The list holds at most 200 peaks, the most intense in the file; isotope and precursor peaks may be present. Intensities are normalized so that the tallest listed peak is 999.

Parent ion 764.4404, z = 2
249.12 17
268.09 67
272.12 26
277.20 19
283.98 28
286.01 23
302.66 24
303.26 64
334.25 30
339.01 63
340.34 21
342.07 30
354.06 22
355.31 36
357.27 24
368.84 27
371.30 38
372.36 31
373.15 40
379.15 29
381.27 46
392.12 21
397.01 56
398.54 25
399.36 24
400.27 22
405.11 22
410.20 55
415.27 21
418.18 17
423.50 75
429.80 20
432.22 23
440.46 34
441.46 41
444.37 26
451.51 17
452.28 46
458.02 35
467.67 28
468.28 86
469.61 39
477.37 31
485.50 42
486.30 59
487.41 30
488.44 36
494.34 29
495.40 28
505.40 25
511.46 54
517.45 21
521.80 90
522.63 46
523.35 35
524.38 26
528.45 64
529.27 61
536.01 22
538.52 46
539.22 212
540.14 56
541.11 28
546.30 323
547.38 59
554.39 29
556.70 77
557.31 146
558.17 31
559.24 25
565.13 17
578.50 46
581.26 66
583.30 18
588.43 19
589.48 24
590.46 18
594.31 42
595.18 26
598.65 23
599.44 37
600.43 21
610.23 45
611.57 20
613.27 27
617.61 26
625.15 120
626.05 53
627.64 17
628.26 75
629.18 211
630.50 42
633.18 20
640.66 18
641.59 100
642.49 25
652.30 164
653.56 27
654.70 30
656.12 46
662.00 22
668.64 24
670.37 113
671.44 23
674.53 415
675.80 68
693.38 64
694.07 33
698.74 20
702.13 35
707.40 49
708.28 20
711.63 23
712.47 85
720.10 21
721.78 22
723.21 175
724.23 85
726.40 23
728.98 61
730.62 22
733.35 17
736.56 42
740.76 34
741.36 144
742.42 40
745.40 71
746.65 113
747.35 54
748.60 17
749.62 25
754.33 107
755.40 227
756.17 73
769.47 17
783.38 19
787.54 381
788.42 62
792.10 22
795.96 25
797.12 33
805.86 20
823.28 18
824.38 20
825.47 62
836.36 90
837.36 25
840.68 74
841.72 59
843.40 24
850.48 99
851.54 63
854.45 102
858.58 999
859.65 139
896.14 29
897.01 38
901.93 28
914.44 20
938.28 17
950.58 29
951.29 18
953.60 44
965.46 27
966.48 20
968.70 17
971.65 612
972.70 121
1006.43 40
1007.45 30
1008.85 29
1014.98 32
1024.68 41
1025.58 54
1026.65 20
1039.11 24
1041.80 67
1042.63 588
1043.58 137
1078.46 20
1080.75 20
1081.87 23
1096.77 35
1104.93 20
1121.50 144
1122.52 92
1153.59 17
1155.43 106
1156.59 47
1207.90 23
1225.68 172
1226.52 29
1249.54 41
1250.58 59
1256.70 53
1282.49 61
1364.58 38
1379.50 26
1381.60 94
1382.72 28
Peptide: AAETLAIALKNEGVK
Chance of being right: 99%
Modifications: none; Explained intensity: 49%; Cleavages seen: 11 of 14; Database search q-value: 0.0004; From protein: FprA family A-type flavoprotein (fprA, A0A1F2PGH9); Residues: 266-280; Protein's organism: Acetobacterium wieringae; Residues the ladder does not order: A1-E3, G13-V14
Identified fragments: 272.12 [b3]; 303.26 [y3]; 373.15 [b4]; 432.22 [y4]; 468.28 [b5-18]; 521.80 [y10^2+]; 539.22 [b6-18]; 540.14 [b6-18 isotope]; 546.30 [y5]; 547.38 [y5 isotope]; 557.31 [b6]; 558.17 [b6 isotope]; 629.18 [y12^2+]; 652.30 [b7-18]; 670.37 [b7]; 671.44 [b7 isotope]; 674.53 [y6]; 741.36 [b8]; 742.42 [b8 isotope]; 755.40 [precursor-18^2+]; 787.54 [y7]; 788.42 [y7 isotope]; 836.36 [b9-18]; 837.36 [b9-18 isotope]; 854.45 [b9]; 858.58 [y8]; 859.65 [y8 isotope]; 971.65 [y9]; 972.70 [y9 isotope]; 1042.63 [y10]; 1043.58 [y10 isotope]; 1096.77 [b11]; 1225.68 [b12]; 1226.52 [b12 isotope]; 1381.60 [b14]; 1382.72 [b14 isotope]

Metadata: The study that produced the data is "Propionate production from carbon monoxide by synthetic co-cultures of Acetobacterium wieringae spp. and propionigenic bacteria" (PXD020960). The study covers Acetobacterium wieringae and Anaerotignum neopropionicum DSM 3847. Experimental condition: strain: Acetobacterium wieringae strain JM + Anaerotignum neopropionicum DSM 3847; material: cell pellet; treatment: carbon monoxide with 20 mM acetate; medium: basal medium with 1 mM formate, 0.1 g/L yeast extract, 20 mM acetate, CO/N2/CO2 (50:30:20) headspace; time: day 4; extract: SDS lysate, in-gel trypsin digest; fraction: gel slice 2. Digestion protease: trypsin. Measured on LTQ Orbitrap (CID). Expect fragment mass errors of up to 0.5 m/z.